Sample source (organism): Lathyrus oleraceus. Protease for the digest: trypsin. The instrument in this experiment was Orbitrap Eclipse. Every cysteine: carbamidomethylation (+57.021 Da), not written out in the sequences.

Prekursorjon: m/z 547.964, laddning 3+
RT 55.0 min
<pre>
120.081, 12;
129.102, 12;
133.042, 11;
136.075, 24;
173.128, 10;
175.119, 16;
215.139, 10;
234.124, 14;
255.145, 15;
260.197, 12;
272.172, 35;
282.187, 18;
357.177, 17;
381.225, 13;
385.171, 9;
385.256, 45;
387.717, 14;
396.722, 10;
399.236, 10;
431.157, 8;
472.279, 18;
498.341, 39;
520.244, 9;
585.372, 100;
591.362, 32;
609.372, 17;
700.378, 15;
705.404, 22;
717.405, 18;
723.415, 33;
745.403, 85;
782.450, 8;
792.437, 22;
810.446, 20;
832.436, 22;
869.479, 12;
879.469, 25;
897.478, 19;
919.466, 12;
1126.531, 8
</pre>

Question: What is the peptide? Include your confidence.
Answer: EIRPINSSCSILPR - 0.99

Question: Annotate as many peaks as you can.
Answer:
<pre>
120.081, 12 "unknown";
129.102, 12 "unknown";
133.042, 11 "immonium C(cam)";
136.075, 24 "unknown";
173.128, 10 "unknown";
175.119, 16 "y(1)";
215.139, 10 "a(2)";
234.124, 14 "unknown";
255.145, 15 "y(2)-NH3";
260.197, 12 "unknown";
272.172, 35 "y(2)";
282.187, 18 "unknown";
357.177, 17 "unknown";
381.225, 13 "b(3)-H2O";
385.171, 9 "unknown";
385.256, 45 "y(3)";
387.717, 14 "unknown";
396.722, 10 "b(7)-H2O 2+";
399.236, 10 "b(3)";
431.157, 8 "unknown";
472.279, 18 "unknown";
498.341, 39 "y(4)";
520.244, 9 "unknown";
585.372, 100 "y(5)";
591.362, 32 "b(5)-H2O";
609.372, 17 "b(5)";
700.378, 15 "y(12) 2+";
705.404, 22 "b(6)-H2O";
717.405, 18 "unknown";
723.415, 33 "b(6)";
745.403, 85 "y(6)";
782.450, 8 "a(7)";
792.437, 22 "b(7)-H2O";
810.446, 20 "b(7)";
832.436, 22 "y(7)";
869.479, 12 "a(8)";
879.469, 25 "b(8)-H2O";
897.478, 19 "b(8)";
919.466, 12 "y(8)";
1126.531, 8 "b(10)-H2O"
</pre>

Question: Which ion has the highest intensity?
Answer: That peak, m/z 585.372, is y(5): the last 5 residues (SILPR), charge 1+.

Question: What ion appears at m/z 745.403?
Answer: Assignment for m/z 745.403: y(6), i.e. the last 6 residues (CSILPR), charge 1+.

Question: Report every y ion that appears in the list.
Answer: y1, y2, y3, y4, y5, y6, y7, y8 and y12.

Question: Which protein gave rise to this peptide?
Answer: polyribonucleotide nucleotidyltransferase (KIW84_032907, A0A9D5B2D4, Pisum sativum), residues 452 to 465 (shared; other genes: 1).